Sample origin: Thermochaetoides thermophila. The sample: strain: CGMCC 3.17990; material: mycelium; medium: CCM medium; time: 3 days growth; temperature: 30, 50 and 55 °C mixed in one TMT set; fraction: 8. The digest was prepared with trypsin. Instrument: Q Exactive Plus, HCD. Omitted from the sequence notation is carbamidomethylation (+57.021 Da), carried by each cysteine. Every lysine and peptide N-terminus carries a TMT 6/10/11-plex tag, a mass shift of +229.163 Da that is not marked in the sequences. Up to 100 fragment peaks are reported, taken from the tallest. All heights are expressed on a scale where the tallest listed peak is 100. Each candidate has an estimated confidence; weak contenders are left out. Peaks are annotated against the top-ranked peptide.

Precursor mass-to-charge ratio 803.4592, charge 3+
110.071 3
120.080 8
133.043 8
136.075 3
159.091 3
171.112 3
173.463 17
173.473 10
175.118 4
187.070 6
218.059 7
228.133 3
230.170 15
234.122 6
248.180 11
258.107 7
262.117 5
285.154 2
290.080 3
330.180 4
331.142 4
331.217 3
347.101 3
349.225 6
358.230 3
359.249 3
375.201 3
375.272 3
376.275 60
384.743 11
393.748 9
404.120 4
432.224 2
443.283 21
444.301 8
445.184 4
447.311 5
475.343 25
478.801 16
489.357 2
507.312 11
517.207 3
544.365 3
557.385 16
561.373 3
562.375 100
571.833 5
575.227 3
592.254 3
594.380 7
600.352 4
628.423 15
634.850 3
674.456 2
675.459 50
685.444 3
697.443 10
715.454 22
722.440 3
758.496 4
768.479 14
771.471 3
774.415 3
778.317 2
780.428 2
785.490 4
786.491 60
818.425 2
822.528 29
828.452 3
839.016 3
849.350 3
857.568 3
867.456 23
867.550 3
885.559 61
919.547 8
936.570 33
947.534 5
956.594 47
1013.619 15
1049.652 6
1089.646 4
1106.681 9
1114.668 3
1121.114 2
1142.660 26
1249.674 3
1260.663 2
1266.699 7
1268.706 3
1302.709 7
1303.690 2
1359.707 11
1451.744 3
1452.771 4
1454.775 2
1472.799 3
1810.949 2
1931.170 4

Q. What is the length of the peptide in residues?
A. A total of 19 residues.

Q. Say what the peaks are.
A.
ion	m/z
y1 +K	376.28
y2 +V	475.34
y3 +S	562.38
y4 +I	675.46
y5 +F	822.53
y6 +N	936.57
y7 +L	1049.65
y8 +G	1106.68
y9 +C	1266.70
y11 +GE	1452.77
b1 +T	331.22
b2 +L	444.30
b3 +L	557.39
b4 +A	628.42
b5 +S	715.45
b6 +A	786.49
b7 +V	885.56
b8 +A	956.59
b9 +G	1013.62
b10 +E	1142.66
b12 +CG	1359.71
b13 +L	1472.80
y1-17	359.25
y3-18	544.37
y6-17	919.55
y8-17	1089.65
y9-17	1249.67
b5-18	697.44
b6-18	768.48
b7-18	867.55
b13-18	1454.78
a6	758.50
a7	857.57
a10	1114.67
internal-AV	171.11
internal-GE	187.07
internal-CG	218.06
internal-LN	228.13
internal-NF-28	234.12
internal-AGE	258.11
internal-NF	262.12
internal-GLN	285.15
internal-EC	290.08
internal-CGL	331.14
internal-GEC	347.10
internal-LNF	375.20
internal-GECG	404.12
internal-GLNF	432.22
internal-CGLN	445.18
imm F	120.08
imm C(cam)	133.04
cleaved tag	230.17

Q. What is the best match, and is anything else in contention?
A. TLLASAVAGECGLNFISVK
Est. probability: 0.99
Other candidates: n/a

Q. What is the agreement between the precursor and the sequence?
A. Against the calculated m/z of 803.4590, the error is +0.3 ppm.